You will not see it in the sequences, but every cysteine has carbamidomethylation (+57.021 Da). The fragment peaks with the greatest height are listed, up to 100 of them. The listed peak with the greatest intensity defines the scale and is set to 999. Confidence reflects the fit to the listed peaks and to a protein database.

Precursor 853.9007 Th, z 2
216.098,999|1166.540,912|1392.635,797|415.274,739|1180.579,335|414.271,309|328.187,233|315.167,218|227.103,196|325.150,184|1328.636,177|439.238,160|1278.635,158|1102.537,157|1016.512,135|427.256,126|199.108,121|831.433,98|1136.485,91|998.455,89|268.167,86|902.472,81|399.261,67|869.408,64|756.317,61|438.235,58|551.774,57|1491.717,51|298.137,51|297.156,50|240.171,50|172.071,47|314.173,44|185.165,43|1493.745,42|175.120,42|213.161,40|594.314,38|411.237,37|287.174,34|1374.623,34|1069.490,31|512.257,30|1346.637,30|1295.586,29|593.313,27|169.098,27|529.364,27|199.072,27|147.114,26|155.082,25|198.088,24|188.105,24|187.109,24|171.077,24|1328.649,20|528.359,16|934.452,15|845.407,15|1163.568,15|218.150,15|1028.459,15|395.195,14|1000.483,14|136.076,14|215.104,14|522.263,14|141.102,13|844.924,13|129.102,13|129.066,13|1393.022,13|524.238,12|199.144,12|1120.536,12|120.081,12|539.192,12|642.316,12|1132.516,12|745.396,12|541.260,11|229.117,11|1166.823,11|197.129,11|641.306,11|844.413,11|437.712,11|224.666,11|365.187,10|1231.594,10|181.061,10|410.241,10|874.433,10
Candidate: TNVPEPAELS[Formyl]EFM[Oxidation]AK
Conf.: very likely, 90%
Chemical formula: C74H115N17O27S
Calculated mass: 1705.7869 Da
Matched intensity: 54%
Cleavages seen: 13 of 14
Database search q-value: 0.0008
Peak annotations: 120.081 = imm F; 129.102 = y1-H2O; 141.102 = int(PA-CO); 147.114 = y1; 169.098 = int(PA); 188.105 = a2; 197.129 = int(VP); 198.088 = b2-H2O; 199.072 = b2-NH3; 199.108 = int(PE-CO); 216.098 = b2; 218.150 = y2; 227.103 = int(PE); 229.117 = int(LS[Formyl]); 287.174 = a3; 297.156 = b3-H2O; 298.137 = b3-NH3; 314.173 = int(AEL); 315.167 = b3; 365.187 = y3; 395.195 = b4-NH3; 512.257 = y4; 524.238 = b5-NH3; 541.260 = b5; 641.306 = y5; 756.317 = y6; 869.408 = y7; 934.452 = b9-NH3; 998.455 = y8; 1069.490 = y9; 1102.537 = y10-CH4SO; 1166.540 = y10; 1231.594 = y11-CH4SO; 1295.586 = y11; 1328.636 = y12-CH4SO; 1374.623 = y12-H2O; 1392.635 = y12; 1491.717 = y13

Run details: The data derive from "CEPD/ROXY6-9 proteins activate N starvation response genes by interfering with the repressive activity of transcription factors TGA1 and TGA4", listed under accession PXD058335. The sample was obtained from Arabidopsis thaliana. The sample: strain: Col-0; material: root; treatment: biotin 150 µM, 1 h; extract: streptavidin pull-down of biotinylated proteins. Proteins were subjected to digestion with trypsin. Measured on Q Exactive HF. Fragment peaks have been charge-reduced to 1+ wherever their charge could be determined.